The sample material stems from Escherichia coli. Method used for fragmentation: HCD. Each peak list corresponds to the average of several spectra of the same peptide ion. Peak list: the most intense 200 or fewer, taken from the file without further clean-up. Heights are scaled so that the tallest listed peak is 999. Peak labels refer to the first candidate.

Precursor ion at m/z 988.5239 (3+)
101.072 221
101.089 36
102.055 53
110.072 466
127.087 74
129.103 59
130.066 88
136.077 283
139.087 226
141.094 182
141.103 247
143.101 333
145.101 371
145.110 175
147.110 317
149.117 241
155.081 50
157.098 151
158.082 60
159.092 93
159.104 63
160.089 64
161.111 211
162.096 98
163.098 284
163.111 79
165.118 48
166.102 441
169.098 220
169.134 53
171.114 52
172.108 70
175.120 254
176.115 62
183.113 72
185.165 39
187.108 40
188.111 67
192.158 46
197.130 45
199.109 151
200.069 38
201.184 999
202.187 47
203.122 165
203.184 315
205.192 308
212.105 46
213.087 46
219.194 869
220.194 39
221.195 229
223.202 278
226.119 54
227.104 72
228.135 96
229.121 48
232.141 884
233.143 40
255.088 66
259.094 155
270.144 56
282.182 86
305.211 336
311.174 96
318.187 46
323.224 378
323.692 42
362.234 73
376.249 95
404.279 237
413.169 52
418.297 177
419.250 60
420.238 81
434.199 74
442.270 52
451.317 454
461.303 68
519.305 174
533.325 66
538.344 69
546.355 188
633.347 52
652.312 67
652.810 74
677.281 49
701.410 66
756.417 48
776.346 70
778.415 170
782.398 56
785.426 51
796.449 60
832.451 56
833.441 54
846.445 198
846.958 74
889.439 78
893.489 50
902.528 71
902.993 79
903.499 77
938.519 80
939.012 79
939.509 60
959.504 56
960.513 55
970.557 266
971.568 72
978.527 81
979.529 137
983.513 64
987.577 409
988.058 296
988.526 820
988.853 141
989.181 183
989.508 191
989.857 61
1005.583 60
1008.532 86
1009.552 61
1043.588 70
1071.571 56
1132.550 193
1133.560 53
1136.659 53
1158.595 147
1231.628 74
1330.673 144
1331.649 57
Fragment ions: [(232.141, "y2"), (988.526, "p(3+)"), (305.211, "whole tag"), (136.077, "immonium Y"), (175.120, "y1"), (404.279, "b1"), (1132.550, "y11"), (989.508, "p(3+) 13C3"), (989.181, "p(3+) 13C2"), (519.305, "b2"), (988.853, "p(3+) 13C"), (979.529, "b12-18(2+)"), (1008.532, "b6"), (978.527, "y15(2+)"), (889.439, "y8"), (1231.628, "y12"), (434.199, "y4"), (776.346, "y7"), (1009.552, "b6 13C"), (102.055, "immonium E"), (1133.560, "y11 13C"), (633.347, "b3"), (785.426, "b8(2+)"), (893.489, "b5"), (677.281, "y6"), (233.143, "y2 13C")]
Match: (+304.21)-VDNLFDK(+304.21)EYVGSVIVNESN(+0.98)GR (prob. 99%)
Formula: C116[13C]14H207N33[15N]2O43
Matched intensity: 24%
Source protein: Pyrroloquinoline quinone transporter (pqqU, P76115)
Location: 659-679
Species: Escherichia coli